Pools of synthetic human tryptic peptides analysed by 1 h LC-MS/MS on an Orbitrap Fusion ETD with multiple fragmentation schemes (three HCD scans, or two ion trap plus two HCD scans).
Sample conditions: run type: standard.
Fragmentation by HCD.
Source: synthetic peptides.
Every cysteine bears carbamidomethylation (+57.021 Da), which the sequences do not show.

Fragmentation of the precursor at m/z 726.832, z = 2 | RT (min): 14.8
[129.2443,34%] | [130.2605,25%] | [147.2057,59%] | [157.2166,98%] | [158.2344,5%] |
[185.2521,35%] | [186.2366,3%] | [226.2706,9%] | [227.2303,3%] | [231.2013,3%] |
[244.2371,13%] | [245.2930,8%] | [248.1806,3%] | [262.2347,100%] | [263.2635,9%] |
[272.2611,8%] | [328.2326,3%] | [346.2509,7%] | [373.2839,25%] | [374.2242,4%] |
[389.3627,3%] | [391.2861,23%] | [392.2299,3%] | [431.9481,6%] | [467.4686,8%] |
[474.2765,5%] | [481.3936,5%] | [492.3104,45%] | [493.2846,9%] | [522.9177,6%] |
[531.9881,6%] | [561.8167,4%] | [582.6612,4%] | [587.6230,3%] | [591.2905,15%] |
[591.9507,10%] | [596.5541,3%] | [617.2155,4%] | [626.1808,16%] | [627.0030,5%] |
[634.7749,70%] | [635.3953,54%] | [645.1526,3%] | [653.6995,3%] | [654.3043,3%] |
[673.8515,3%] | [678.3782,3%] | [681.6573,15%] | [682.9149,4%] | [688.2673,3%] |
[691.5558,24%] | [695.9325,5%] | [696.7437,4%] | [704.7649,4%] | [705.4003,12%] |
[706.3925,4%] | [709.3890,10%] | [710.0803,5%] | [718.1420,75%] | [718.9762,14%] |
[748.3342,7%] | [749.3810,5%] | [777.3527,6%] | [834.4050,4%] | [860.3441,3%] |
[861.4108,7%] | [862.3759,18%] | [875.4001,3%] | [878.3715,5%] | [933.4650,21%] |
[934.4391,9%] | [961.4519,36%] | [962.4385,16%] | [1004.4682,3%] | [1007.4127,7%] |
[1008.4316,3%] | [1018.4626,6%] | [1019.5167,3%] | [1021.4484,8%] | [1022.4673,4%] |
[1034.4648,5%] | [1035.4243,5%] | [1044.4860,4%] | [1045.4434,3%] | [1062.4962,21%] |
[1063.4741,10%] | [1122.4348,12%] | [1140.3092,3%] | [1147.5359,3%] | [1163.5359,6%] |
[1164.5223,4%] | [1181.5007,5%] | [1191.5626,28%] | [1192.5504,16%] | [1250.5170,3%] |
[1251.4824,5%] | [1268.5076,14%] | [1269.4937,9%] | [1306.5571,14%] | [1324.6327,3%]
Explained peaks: y5 = 591.2905; y9 = 1181.5007; y10^2+ = 634.7749; b6 = 748.3342; b7 = 862.3759; b8 = 961.4519; b9 = 1062.4962; b11 = 1306.5571; y8-17 = 1004.4682; y10-18 = 1250.5170; b9-18 = 1044.4860; b9-17 = 1045.4434
Sequence: AISCCRNVTEDK
Conf.: very likely
Mods: only the fixed ones; Theoretical neutral mass: 1451.6497 Da; Share of listed intensity explained: 15%; Measured neutral mass: 1451.649 Da; Order not fixed by the main ion series: A1-I2, C4-R6, E10-D11